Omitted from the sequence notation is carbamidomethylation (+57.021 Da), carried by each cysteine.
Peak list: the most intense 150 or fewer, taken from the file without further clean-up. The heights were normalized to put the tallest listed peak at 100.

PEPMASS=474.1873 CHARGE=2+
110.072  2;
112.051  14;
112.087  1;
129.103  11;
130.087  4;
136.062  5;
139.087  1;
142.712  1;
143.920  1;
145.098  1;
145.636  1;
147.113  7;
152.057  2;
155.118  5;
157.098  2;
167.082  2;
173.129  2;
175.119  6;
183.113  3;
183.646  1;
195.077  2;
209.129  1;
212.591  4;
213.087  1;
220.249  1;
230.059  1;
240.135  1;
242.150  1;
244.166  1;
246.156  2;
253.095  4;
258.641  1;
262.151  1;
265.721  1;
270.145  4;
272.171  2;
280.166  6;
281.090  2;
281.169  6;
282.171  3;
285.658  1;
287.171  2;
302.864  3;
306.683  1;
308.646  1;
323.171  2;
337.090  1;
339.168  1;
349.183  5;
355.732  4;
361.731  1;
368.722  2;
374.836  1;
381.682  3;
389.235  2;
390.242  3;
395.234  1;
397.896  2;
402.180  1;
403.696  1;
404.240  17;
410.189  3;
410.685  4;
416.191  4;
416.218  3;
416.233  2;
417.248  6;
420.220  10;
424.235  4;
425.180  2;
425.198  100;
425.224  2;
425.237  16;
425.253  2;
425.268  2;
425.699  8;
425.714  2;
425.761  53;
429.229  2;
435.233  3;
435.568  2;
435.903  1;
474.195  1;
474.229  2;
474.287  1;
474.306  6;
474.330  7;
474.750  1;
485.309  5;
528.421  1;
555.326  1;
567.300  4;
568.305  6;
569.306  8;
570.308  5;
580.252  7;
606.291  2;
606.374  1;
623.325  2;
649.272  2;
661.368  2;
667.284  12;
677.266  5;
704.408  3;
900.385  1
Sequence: S(ph)LSCASSR
Confidence: very strong, 99%
Modified residues: phosphorylation on S1
Elemental formula: C32H59N12O17PS
Calculated mass: 946.3579 Da
Precursor error: +2.2 ppm
Matched intensity: 32%
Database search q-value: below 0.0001
Residues whose order the peaks leave open: S1-L2
Peak identities: Imm-R-NH3 112.087 | y1+ 175.119 | b2-H3PO4+ 183.113 | a2+ 253.095 | y2+ 262.151 | b3-H3PO4+ 270.145 | b2+ 281.090 | y3+ 349.183 | y7-H2O++ 381.682 | y4+ 420.220 | parent-H3PO4++ 425.198 | y5+ 580.252 | y6-H2O+ 649.272 | y6+ 667.284

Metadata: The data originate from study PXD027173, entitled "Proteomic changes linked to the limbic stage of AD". The sample was taken from Homo sapiens. Sample details: material: brain tissue, entorhinal cortex; clinical group: Alzheimer's disease (Braak stage III-IV); extract: Fe(III)-IMAC phosphopeptide enrichment. Protein digestion was performed with trypsin. Recorded with HCD fragmentation (instrument: Q Exactive HF).